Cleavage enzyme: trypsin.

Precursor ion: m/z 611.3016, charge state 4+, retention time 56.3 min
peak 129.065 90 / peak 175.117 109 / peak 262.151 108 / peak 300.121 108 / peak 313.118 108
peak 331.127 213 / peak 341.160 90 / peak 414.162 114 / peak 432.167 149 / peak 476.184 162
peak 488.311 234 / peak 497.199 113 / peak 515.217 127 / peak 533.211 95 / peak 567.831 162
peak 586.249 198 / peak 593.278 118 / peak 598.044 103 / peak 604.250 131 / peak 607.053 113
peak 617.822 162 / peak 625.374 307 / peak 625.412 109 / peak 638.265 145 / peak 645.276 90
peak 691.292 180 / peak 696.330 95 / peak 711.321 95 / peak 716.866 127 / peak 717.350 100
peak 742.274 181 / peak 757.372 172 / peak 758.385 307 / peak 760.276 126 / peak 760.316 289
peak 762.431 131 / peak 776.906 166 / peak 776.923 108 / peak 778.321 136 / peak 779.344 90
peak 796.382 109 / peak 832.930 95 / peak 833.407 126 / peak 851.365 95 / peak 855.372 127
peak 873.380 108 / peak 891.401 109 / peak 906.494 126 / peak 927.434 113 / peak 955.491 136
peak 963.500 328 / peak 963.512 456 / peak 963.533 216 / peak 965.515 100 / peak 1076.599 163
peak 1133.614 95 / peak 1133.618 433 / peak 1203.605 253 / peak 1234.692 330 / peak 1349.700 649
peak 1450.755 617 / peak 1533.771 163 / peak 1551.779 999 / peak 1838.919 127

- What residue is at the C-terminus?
  R (arginine).

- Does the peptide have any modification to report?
  No.

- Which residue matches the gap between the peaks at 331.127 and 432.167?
  The difference is 101.040, which corresponds to threonine (T), residue mass 101.048.

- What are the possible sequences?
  {"AGSDTTASSLTTDTGIGGSHHSLIR": "99%"}

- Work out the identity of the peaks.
  1551.78 -> y15+, 1349.70 -> y13+, 1450.76 -> y14+, 963.51 -> y9+, 1133.62 -> y11+, 625.37 -> y5+, 760.32 -> b9-H2O+, 488.31 -> y4+, 331.13 -> b4+, 586.25 -> b7-H2O+, 691.29 -> b8+, 1076.60 -> y10+, 1533.77 -> y15-H2O+, 432.17 -> b5+, 955.49 -> y19++, 778.32 -> b9+, 604.25 -> b7+, 762.43 -> y6+, 1838.92 -> y18+, 515.22 -> b6-H2O+, 716.87 -> y14-H2O++, 906.49 -> y8+, 414.16 -> b5-H2O+, 607.05 -> p-NH3++++, 175.12 -> y1+, 891.40 -> b10+, 313.12 -> b4-H2O+, 873.38 -> b10-H2O+, 717.35 -> y14-NH3++, 832.93 -> y16++, 533.21 -> b6+, 129.07 -> b2+